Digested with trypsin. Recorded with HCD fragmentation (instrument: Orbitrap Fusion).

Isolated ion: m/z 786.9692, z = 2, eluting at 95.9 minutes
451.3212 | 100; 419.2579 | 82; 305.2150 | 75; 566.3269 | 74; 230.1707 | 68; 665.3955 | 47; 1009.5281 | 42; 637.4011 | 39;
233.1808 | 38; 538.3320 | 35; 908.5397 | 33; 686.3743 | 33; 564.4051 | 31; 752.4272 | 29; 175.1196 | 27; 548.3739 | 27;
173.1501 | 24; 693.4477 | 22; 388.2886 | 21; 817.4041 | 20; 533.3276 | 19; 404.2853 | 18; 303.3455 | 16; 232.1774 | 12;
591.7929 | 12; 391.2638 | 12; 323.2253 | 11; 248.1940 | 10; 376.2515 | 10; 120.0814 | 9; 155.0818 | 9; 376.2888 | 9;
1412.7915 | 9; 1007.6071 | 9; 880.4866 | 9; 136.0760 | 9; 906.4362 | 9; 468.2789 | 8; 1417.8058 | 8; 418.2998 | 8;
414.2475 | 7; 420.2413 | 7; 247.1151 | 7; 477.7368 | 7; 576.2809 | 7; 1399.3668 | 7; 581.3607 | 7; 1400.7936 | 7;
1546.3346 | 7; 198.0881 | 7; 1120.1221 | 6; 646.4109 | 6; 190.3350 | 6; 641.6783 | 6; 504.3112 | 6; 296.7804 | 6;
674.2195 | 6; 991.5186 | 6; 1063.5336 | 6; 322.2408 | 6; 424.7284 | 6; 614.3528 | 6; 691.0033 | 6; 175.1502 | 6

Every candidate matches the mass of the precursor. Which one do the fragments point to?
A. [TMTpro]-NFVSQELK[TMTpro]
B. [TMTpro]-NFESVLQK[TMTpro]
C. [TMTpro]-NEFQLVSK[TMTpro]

A
Matched b and y fragment ions: 12 for A, 5 for B and 2 for C.

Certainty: almost certain
Assigned peaks:
m/z 120.0814: imm F
m/z 305.2150: cleaved tag
m/z 391.2638: a1
m/z 419.2579: b1
m/z 451.3212: y1
m/z 504.3112: y6++
m/z 538.3320: a2
m/z 564.4051: y2
m/z 566.3269: b2
m/z 637.4011: a3
m/z 665.3955: b3
m/z 693.4477: y3
m/z 752.4272: b4
m/z 880.4866: b5
m/z 908.5397: y5
m/z 991.5186: b6-H2O
m/z 1007.6071: y6
m/z 1009.5281: b6